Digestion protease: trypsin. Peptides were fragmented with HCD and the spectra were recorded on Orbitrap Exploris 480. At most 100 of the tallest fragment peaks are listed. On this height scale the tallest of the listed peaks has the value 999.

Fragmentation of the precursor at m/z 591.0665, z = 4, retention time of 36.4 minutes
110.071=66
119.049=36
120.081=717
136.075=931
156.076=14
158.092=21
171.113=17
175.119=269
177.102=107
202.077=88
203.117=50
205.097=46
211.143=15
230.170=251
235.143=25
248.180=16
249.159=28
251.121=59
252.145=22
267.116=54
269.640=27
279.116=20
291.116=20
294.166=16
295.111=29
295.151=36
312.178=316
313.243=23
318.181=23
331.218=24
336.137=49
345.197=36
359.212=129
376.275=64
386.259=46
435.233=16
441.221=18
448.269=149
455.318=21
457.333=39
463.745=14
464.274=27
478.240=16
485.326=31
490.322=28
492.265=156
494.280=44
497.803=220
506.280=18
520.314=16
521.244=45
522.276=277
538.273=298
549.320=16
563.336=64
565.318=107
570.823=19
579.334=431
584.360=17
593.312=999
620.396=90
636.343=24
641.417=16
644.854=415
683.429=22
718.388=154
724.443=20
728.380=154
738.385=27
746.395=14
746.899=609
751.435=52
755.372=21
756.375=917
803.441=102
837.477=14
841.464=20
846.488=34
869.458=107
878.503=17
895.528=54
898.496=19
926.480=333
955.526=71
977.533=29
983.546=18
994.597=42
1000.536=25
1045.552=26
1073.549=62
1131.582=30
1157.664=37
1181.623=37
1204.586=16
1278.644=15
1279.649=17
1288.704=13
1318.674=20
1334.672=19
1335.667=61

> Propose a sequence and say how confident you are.
(+229.16)-EYAYLGFMYVK(+229.16)PEHR (firm, 99%)

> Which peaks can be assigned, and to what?
- y1 +R, 175.119
- y2 +H, 312.178
- y3 +E, 441.221
- y4 +P, 538.273
- y4 2+, 269.640
- y5 +K(+229.16), 895.528
- y5 2+, 448.269
- y6 +V, 994.597
- y6 2+, 497.803
- y7 +Y, 1157.664
- y7 2+, 579.334
- y8 +M, 1288.704
- y8 2+, 644.854
- y9 2+ +F, 718.388
- y10 2+ +G, 746.899
- y11 2+ +L, 803.441
- b1 +(+229.16)-E, 359.212
- b2 +Y, 522.276
- b3 +A, 593.312
- b4 +Y, 756.375
- b5 +L, 869.458
- b6 +G, 926.480
- b7 +F, 1073.549
- b8 +M, 1204.586
- y1-NH3, 158.092
- y2-H2O, 294.166
- y2-NH3, 295.151
- y4-NH3, 521.244
- y5-NH3, 878.503
- y7-NH3 2+, 570.823
- y8-NH3 2+, 636.343
- y10-NH3 2+, 738.385
- a1, 331.218
- a2, 494.280
- a3, 565.318
- a4, 728.380
- a5, 841.464
- a7, 1045.552
- LG internal, 171.113
- GF-CO internal, 177.102
- GF internal, 205.097
- FM-CO internal, 251.121
- MY-CO internal, 267.116
- FM internal, 279.116
- MY internal, 295.111
- LGF internal, 318.181
- GFM internal, 336.137
- K(+229.16)P internal, 455.318
- VK(+229.16) internal, 457.333
- K(+229.16)PE internal, 584.360
- YVK(+229.16) internal, 620.396
- VK(+229.16)PE internal, 683.429
- MYVK(+229.16) internal, 751.435
- imm(H), 110.071
- imm(F), 120.081
- imm(Y), 136.075
- tag ion, 230.170

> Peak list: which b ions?
b1, b2, b3, b4, b5, b6, b7 and b8.

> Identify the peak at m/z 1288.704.
The peak at m/z 1288.704 belongs to y8, i.e. the last 8 residues (MYVKPEHR), charge 1+.

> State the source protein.
GNAT family N-acetyltransferase (EU348_01385, A0A411DHX5, Chryseobacterium indologenes), residues 82 to 96.